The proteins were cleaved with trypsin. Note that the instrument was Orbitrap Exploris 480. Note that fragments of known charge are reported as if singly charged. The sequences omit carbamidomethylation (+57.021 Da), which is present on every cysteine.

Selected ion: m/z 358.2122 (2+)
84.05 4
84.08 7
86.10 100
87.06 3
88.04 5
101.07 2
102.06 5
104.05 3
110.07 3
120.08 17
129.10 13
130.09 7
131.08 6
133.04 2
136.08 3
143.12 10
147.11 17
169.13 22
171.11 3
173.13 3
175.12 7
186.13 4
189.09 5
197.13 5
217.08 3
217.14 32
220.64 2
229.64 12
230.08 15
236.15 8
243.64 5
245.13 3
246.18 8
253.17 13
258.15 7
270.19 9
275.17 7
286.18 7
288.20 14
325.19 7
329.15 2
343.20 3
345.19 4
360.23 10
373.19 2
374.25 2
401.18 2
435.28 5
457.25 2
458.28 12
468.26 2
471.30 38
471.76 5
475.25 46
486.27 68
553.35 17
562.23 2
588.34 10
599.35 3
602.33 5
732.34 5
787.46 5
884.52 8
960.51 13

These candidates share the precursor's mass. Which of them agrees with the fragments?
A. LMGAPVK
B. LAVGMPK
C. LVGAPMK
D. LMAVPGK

(A)

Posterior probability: 0.90
Peak annotations: 86.10 is immonium L/I | 471.30 is y(5) | 217.14 is a(2) | 147.11 is y(1) | 129.10 is y(1)-H2O | 246.18 is y(2) | 236.15 is y(5)^2 | 130.09 is y(1)-NH3 | 84.08 is immonium K-NH3 | 325.19 is internal GAPV | 602.33 is y(6) | 245.13 is b(2) | 104.05 is immonium M | 373.19 is b(4)